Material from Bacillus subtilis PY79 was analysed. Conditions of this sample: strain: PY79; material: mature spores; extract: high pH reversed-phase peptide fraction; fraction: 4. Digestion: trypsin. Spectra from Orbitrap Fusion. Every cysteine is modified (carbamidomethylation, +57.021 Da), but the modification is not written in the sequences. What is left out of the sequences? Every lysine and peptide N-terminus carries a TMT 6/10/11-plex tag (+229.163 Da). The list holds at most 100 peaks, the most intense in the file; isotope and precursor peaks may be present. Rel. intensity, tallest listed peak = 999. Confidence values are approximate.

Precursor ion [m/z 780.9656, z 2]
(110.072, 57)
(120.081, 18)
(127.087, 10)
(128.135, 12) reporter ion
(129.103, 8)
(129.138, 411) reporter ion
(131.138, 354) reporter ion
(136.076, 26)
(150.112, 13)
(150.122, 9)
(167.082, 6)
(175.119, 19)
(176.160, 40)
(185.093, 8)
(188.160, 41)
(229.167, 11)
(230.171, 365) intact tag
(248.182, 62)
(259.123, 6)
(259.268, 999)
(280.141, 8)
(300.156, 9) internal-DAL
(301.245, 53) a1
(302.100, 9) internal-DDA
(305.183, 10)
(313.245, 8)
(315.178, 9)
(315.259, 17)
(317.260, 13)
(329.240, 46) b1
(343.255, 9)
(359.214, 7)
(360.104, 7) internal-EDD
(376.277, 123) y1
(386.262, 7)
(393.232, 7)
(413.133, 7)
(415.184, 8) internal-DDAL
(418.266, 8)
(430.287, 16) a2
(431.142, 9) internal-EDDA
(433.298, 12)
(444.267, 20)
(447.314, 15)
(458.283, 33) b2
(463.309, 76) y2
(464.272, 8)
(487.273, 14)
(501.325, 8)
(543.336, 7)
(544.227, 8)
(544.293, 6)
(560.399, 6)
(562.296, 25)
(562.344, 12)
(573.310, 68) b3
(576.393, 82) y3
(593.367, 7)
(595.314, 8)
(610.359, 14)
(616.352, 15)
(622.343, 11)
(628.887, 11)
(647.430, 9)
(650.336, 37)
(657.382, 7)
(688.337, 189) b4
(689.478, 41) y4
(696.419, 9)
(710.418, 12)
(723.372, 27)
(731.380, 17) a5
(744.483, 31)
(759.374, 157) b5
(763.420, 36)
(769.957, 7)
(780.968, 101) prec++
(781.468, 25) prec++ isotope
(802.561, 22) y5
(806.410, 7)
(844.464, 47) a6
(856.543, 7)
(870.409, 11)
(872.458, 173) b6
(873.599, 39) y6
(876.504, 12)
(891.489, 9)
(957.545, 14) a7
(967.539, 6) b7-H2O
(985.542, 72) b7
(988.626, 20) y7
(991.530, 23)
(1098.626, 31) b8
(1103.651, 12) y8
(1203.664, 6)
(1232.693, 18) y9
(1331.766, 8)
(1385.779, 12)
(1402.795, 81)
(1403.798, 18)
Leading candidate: VEDDALILSK (prob. 0.99)
PTMs: only the fixed ones
Chemical formula: C64[13C]8H123N13[15N]2O22
Calculated monoisotopic mass: 1559.9176 Da
Error: -0.6 ppm
Explained intensity: 57%
Bonds covered: 9 of 9
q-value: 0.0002
Protein: Small ribosomal subunit protein bS1 homolog (ypfD, P38494)
Position in protein: 74-83
Organism: Bacillus subtilis